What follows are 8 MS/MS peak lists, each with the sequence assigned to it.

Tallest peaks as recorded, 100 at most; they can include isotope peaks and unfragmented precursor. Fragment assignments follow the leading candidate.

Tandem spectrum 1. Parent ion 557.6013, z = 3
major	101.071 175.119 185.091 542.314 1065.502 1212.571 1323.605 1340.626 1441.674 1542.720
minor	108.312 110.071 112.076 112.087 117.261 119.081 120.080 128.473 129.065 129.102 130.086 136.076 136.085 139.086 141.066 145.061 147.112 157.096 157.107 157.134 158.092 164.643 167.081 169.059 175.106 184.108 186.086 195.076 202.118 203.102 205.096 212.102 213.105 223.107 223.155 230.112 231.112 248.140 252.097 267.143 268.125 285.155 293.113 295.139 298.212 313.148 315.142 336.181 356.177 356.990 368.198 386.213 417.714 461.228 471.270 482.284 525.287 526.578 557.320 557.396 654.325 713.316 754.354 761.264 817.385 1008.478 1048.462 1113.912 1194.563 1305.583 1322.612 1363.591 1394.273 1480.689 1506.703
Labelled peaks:
175.12: y1
542.31: y4
336.18: y5^2+
417.71: y6^2+
461.23: y7^2+
1008.48: y8
1065.50: y9
1212.57: y10
1340.63: y11
1441.67: y12
1542.72: y13
129.07: b2
230.11: b3
157.11: y1-H2O
158.09: y1-NH3
525.29: y4-NH3
654.33: y5-NH3
817.39: y6-NH3
1194.56: y10-H2O
1322.61: y11-H2O
1323.61: y11-NH3
212.10: b3-H2O
313.15: b4-H2O
101.07: a2
202.12: a3
145.06: internal-GS
175.11: internal-TT-CO
185.09: internal-TT-H2O
203.10: internal-TT
205.10: internal-FG
293.11: internal-YE
112.09: R-NH3 immonium
120.08: F immonium
136.08: Y immonium
213.11: b3-H2O 13C
Match: GATTQFGSSYEPNRR
How sure: secure
PTMs: none
Error: +0.7 ppm

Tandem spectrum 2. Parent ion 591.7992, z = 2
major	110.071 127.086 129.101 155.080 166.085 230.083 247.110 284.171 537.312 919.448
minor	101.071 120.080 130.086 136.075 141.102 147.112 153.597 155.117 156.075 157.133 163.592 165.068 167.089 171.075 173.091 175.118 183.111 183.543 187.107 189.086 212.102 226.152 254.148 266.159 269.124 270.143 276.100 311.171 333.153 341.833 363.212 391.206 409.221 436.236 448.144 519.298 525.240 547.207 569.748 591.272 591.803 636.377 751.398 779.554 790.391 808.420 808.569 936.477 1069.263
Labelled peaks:
147.11: y1
284.17: y2
537.31: y5
636.38: y6
751.40: y7
808.42: y8
936.48: y9
247.11: b2
547.21: b5
129.10: y1-H2O
130.09: y1-NH3
266.16: y2-H2O
919.45: y9-NH3
183.11: b2-CH4SO
311.17: b3-CH4SO
254.15: internal-VPG
391.21: internal-PGVH
448.14: internal-M(+15.99)QGD
101.07: Q immonium
110.07: H immonium
Match: VM(+15.99)QGDVPGVHK
How sure: secure
PTMs: oxidation on M2
Error: -2.1 ppm

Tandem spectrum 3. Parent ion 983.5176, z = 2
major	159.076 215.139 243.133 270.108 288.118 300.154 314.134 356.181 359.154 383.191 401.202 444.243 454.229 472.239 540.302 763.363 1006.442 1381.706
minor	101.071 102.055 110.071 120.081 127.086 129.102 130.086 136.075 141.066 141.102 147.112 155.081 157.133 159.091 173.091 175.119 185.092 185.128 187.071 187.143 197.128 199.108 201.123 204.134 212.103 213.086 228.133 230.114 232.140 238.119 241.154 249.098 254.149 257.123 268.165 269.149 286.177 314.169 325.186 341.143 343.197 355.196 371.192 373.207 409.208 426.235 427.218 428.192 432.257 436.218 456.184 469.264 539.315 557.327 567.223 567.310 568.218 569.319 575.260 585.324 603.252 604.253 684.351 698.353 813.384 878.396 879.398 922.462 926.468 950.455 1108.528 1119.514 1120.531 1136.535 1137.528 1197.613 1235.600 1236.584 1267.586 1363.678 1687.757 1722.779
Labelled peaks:
147.11: y1
432.26: y3
569.32: y4
698.35: y5
813.38: y6
926.47: y7
1197.61: y10
1381.71: y12
159.08: b2
288.12: b3
401.20: b4
472.24: b5
585.32: b6
129.10: y1-H2O
130.09: y1-NH3
1363.68: y12-H2O
141.07: b2-H2O
270.11: b3-H2O
383.19: b4-H2O
454.23: b5-H2O
567.31: b6-H2O
373.21: a4
444.24: a5
557.33: a6
157.13: internal-LA-CO
185.09: internal-PS
185.13: internal-LA
187.07: internal-GE
187.14: internal-TL-CO
197.13: internal-TL-H2O
215.14: internal-TL
243.13: internal-EL
300.15: internal-GEL
314.17: internal-ELA
355.20: internal-IPSG
371.19: internal-GELA
102.06: E immonium
110.07: H immonium
159.09: W immonium
Match: TGELAIPSGTLLDEHWVK
How sure: secure
PTMs: none
Error: -0.0 ppm

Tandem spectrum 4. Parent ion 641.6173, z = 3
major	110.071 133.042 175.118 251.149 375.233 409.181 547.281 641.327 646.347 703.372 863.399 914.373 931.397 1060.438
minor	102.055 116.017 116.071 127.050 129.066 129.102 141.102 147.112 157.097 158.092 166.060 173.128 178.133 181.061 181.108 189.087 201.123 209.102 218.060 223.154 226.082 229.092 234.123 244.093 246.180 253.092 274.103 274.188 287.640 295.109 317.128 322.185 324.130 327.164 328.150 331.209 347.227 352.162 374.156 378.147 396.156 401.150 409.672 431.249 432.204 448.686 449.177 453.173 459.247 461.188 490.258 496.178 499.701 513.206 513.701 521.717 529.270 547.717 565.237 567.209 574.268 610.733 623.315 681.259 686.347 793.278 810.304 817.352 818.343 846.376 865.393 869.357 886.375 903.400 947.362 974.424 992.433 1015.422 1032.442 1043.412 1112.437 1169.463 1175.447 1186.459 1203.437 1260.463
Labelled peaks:
175.12: y1
274.19: y2
375.23: y3
490.26: y4
547.28: y5
646.35: y6
703.37: y7
863.40: y8
432.20: y8^2+
992.43: y9
251.15: b2
322.19: b3
459.25: b4
574.27: b5
287.64: b5^2+
352.16: b6^2+
817.35: b7
409.18: b7^2+
931.40: b8
1060.44: b9
610.73: b10^2+
158.09: y1-NH3
529.27: y5-H2O
686.35: y7-NH3
846.38: y8-NH3
974.42: y9-H2O
914.37: b8-NH3
1043.41: b9-NH3
521.72: b9-H2O^2+
1203.44: b10-NH3
1260.46: b11-NH3
223.15: a2
431.25: a4
903.40: a8
1032.44: a9
129.10: internal-GV-CO
157.10: internal-GV
173.13: internal-TV-CO
181.11: internal-HA-CO
201.12: internal-TV
209.10: internal-HA
218.06: internal-C(+57.02)G
226.08: internal-EN-H2O
229.09: internal-NN
244.09: internal-EN
253.09: internal-HD
274.10: internal-GDT
317.13: internal-C(+57.02)GV
324.13: internal-AHD
453.17: internal-AHDE
461.19: internal-HAHD
496.18: internal-HDEN
102.06: E immonium
110.07: H immonium
133.04: C(cam) immonium
Match: LHAHDENNEC(+57.02)GVGDTVR
How sure: secure
PTMs: carbamidomethylation on C10
Error: -1.9 ppm

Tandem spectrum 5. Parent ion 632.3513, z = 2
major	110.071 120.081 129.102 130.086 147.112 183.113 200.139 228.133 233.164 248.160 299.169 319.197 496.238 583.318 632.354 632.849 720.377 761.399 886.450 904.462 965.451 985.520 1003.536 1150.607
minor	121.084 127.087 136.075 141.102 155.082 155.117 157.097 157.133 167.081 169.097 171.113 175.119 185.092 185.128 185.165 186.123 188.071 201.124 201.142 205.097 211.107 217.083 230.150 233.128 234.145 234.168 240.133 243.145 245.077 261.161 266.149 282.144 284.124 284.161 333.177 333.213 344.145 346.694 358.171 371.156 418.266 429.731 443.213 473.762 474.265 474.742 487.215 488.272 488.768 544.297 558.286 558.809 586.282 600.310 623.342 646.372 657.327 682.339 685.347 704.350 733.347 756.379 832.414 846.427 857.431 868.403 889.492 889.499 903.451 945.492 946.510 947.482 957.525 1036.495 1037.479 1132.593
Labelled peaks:
147.11: y1
248.16: y2
319.20: y3
418.27: y4
646.37: y6
761.40: y7
889.50: y8
946.51: y9
473.76: y9^2+
1003.54: y10
1150.61: y11
261.16: b2
846.43: b8
945.49: b9
129.10: y1-H2O
130.09: y1-NH3
230.15: y2-H2O
985.52: y10-H2O
1132.59: y11-H2O
243.15: b2-H2O
600.31: b6-H2O
233.16: a2
623.34: precursor-H2O^2+
344.15: internal-DEV
358.17: internal-GGKD
443.21: internal-DEVV
120.08: F immonium
121.08: F immonium 13C
234.17: a2 13C
474.27: y9^2+ 13C
Match: LFGGKDEVVATK
How sure: secure
PTMs: none
Error: +0.8 ppm

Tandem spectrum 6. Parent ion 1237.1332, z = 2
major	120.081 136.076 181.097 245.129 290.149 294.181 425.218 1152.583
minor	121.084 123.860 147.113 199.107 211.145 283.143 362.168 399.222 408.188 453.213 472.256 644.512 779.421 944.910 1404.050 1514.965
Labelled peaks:
147.11: y1
294.18: y2
779.42: y7
1152.58: y12
290.15: b3
453.21: b4
425.22: a4
181.10: internal-PT-H2O
199.11: internal-PT
362.17: internal-YPT
399.22: internal-PTIS
408.19: internal-FYP
120.08: F immonium
136.08: Y immonium
121.08: F immonium 13C
Match: AAFYPTISLSGNVGAASSSLGDLFK
How sure: probable
PTMs: none
Error: -0.7 ppm

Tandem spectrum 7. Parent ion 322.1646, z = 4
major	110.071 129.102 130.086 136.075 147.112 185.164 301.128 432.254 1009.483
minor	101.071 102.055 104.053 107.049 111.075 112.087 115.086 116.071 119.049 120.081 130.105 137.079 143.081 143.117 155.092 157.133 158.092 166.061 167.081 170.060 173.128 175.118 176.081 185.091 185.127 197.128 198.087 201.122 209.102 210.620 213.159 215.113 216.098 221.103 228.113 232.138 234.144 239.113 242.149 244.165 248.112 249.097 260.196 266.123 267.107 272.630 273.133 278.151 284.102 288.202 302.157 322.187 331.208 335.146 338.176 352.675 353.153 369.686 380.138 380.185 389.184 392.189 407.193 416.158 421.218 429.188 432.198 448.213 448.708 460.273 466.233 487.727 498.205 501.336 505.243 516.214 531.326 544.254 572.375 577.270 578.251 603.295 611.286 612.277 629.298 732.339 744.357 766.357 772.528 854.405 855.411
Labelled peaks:
147.11: y1
278.15: y2
407.19: y3
544.25: y4
272.63: y4^2+
744.36: y6
1009.48: y8
505.24: y8^2+
629.30: b5
129.10: y1-H2O
130.09: y1-NH3
389.18: y3-H2O
854.41: y7-H2O
611.29: b5-H2O
612.28: b5-NH3
335.15: internal-HQS-H2O
353.15: internal-HQS
429.19: internal-YHQ
516.21: internal-YHQS
101.07: Q immonium
102.06: E immonium
104.05: M immonium
110.07: H immonium
136.08: Y immonium
111.08: H immonium 13C
130.11: y1-H2O 13C
137.08: Y immonium 13C
855.41: y7-H2O 13C
Match: LYHQSIHEMK
How sure: secure
PTMs: none
Error: +0.6 ppm

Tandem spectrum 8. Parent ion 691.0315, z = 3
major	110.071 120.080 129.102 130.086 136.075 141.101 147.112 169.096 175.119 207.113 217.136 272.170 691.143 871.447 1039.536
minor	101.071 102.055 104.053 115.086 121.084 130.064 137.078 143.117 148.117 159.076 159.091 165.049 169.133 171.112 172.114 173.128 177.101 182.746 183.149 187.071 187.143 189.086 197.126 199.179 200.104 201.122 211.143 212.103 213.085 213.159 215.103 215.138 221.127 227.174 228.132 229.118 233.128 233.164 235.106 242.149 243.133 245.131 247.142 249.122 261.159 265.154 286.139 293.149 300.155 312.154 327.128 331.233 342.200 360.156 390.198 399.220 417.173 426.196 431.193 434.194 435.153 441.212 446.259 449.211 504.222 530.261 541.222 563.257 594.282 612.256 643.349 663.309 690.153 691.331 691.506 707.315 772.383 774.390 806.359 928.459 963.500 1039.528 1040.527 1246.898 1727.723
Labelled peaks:
147.11: y1
331.23: y3
446.26: y4
774.39: y7
871.45: y8
1039.54: y10
245.13: b2
360.16: b3
431.19: b4
530.26: b5
643.35: b6
772.38: b7
129.10: y1-H2O
130.09: y1-NH3
217.14: a2
286.14: internal-DAV
300.16: internal-LDA
327.13: internal-PND
342.20: internal-VIE
390.20: internal-IEF
399.22: internal-LDAV
426.20: internal-PNDV
541.22: internal-PNDVD
594.28: internal-PAPNDV
612.26: internal-PNDVDA
102.06: E immonium
104.05: M immonium
120.08: F immonium
121.08: F immonium 13C
148.12: y1 13C
Match: MLDAVIEFLPAPNDVDAIK
How sure: secure
PTMs: none
Error: +0.9 ppm

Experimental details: For digestion, trypsin was used. Recorded on Q Exactive. These are deconvoluted peaks, so an ion of higher charge, the precursor included, can appear at its 1+ m/z.